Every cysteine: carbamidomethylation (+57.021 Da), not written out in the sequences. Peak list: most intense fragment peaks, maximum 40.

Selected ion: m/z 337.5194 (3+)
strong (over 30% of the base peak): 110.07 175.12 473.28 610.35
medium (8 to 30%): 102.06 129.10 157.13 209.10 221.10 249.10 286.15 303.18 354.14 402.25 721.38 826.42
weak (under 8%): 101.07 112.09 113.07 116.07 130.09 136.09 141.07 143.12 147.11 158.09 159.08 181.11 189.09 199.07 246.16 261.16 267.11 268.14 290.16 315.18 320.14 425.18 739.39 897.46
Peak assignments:
m/z 101.07: Q immonium
m/z 102.06: E immonium
m/z 110.07: H immonium
m/z 112.09: R-NH3 immonium
m/z 141.07: internal AS-H2O
m/z 157.13: a2
m/z 158.09: y1-NH3
m/z 159.08: internal AS
m/z 175.12: y1
m/z 181.11: internal HA-CO
m/z 209.10: internal HA
m/z 249.10: internal EH-H2O
m/z 267.11: internal EH
m/z 286.15: y2-NH3
m/z 303.18: y2
m/z 354.14: internal SEH
m/z 402.25: y3
m/z 425.18: internal ASEH
m/z 473.28: y4
m/z 610.35: y5
m/z 721.38: y6-H2O
m/z 739.39: y6
m/z 826.42: y7
m/z 897.46: y8
What it could be:
#1 LASEHAVQR	0.99
Modifications: none
Precursor error: +5.8 ppm
Matched intensity: 86%
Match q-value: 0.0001
Source protein: Uncharacterized protein (HMPREF9195_00981, A0AA87NR40)
Residues: 108-116

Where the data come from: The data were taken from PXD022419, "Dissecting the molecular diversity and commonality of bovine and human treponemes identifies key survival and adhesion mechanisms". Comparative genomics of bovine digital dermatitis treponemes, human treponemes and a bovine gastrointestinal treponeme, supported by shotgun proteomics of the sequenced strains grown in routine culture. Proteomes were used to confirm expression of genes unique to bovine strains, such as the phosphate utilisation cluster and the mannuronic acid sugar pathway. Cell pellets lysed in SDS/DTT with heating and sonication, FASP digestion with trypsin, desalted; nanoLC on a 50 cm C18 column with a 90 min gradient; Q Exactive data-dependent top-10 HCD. Conditions of this sample: organism: Treponema sp. T19; material: cell pellet. Enzymatic digestion was performed using trypsin. Tandem mass spectra were obtained on Q Exactive.